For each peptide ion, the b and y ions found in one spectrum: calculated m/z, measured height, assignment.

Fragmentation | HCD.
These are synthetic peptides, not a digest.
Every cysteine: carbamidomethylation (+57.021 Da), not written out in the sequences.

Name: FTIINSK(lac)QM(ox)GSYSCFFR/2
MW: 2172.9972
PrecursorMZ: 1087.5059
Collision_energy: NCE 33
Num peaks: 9
175.119 69 y1
249.123 100 b2
322.187 44 y2
362.207 56 b3
469.256 34 y3
475.292 14 b4
589.334 12 b5
876.483 10 b7
1023.435 38 y8

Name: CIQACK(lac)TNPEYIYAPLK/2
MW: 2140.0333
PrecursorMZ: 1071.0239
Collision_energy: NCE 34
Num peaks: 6
147.113 42 y1
260.197 23 y2
357.250 100 y3
428.287 59 y4
591.350 23 y5
1093.593 41 y9

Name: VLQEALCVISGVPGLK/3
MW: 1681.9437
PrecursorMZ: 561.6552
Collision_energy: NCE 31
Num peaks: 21
147.113 6 y1
213.160 10 b2
260.197 1 y2
317.218 2 y3
329.200 7 y7^2
341.218 10 b3
414.271 100 y4
470.261 2 b4
513.340 3 y5
515.292 3 y10^2
541.298 10 b5
570.361 31 y6
607.352 1 y12^2
654.382 7 b6
657.393 88 y7
770.477 35 y8
814.413 13 b7
869.545 5 y9
913.481 10 b8
1029.576 1 y10
1142.660 1 y11

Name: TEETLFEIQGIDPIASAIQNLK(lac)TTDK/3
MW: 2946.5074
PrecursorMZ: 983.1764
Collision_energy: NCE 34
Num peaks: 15
147.113 46 y1
231.098 77 b2
262.140 43 y2
360.140 54 b3
363.187 35 y3
461.188 28 b4
464.235 62 y4
664.351 85 y5
777.435 47 y6
850.383 39 b7
891.478 100 y7
1019.537 86 y8
1132.621 55 y9
1290.690 71 y11
1361.727 54 y12

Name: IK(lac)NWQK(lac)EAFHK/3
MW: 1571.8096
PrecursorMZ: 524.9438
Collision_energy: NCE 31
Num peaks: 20
147.113 100 y1
251.642 1 y4^2
284.172 67 y2
307.668 17 b4^2
314.207 83 b2
416.222 20 y6^2
428.250 59 b3
471.756 34 b6^2
480.251 8 y7^2
502.277 53 y4
573.291 11 y8^2
614.330 42 b4
630.312 19 y9^2
631.320 70 y5
730.370 33 y10^2
742.388 15 b5
831.436 69 y6
959.495 13 y7
1145.574 1 y8
1259.617 3 y9

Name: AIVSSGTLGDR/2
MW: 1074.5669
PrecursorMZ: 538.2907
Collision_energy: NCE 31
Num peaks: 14
175.119 31 y1
185.128 100 b2
284.197 14 b3
290.146 1 y2
347.167 6 y3
371.229 3 b4
460.251 8 y4
515.282 1 b6
561.299 4 y5
618.321 21 y6
705.353 31 y7
786.436 2 b9
792.385 82 y8
891.453 58 y9

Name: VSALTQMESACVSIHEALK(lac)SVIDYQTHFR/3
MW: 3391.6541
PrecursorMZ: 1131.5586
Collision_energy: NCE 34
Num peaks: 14
175.119 100 y1
187.108 14 b2
258.145 55 b3
371.229 17 b4
851.416 43 y6
966.443 43 y7
1064.524 19 b19^2
1079.527 31 y8
1108.040 31 b20^2
1265.627 56 y10
1267.129 21 y21^2
1465.743 31 y11
1649.865 19 y13
1915.966 17 y15

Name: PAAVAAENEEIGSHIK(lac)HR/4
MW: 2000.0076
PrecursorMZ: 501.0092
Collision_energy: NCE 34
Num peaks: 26
169.097 26 b2
175.119 58 y1
240.134 68 b3
312.178 29 y2
313.193 11 y4^2
339.203 54 b4
381.722 35 y5^2
410.240 73 b5
425.238 21 y6^2
453.749 100 y7^2
481.277 39 b6
510.291 87 y8^2
512.294 64 y3
574.812 32 y9^2
610.320 14 b7
625.378 51 y4
639.333 18 y10^2
696.355 17 y11^2
724.362 7 b8
760.876 2 y12^2
762.437 24 y5
849.469 14 y6
853.405 4 b9
906.490 60 y7
1019.574 14 y8
1148.617 4 y9

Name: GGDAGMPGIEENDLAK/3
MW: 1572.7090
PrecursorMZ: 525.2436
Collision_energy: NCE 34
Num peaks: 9
115.050 10 b2
147.113 99 y1
218.150 17 y2
230.077 54 b3
358.136 22 b5
494.751 14 y9^2
608.798 100 y11^2
672.827 48 y13^2
730.340 18 y14^2

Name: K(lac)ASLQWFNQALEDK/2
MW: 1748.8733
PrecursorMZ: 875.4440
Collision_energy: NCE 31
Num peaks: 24
147.113 29 y1
262.140 19 y2
272.160 100 b2
359.193 84 b3
391.182 11 y3
472.277 13 b4
504.266 21 y4
575.304 23 y5
600.335 8 b5
623.814 2 b10^2
696.351 4 y11^2
703.362 10 y6
786.414 1 b6
817.405 25 y7
933.483 1 b7
964.473 28 y8
1150.553 57 y9
1175.584 3 b9
1246.621 1 b10
1278.611 29 y10
1359.706 3 b11
1391.695 8 y11
1478.727 20 y12
1549.765 8 y13

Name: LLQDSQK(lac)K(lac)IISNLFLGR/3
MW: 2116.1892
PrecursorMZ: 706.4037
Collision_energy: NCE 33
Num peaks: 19
175.119 10 y1
227.175 11 b2
232.140 13 y2
345.224 13 y3
355.234 5 b3
470.261 5 b4
492.293 34 y4
543.295 8 b8^2
557.293 2 b5
605.377 18 y5
685.352 7 b6
719.420 28 y6
806.452 100 y7
885.468 27 b7
919.536 74 y8
1032.620 36 y9
1085.584 20 b8
1198.668 5 b9
1232.736 13 y10

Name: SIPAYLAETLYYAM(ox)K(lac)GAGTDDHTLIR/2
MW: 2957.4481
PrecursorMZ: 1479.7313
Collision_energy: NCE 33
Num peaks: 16
175.119 46 y1
201.123 14 b2
288.203 14 y2
369.213 14 b4
401.287 9 y3
502.335 18 y4
639.394 100 y5
754.421 51 y6
869.448 11 y7
1027.517 31 y9
1098.554 21 y10
1155.575 69 y11
1355.691 29 y12
1502.727 16 y13
1573.764 17 y14
1899.891 12 y16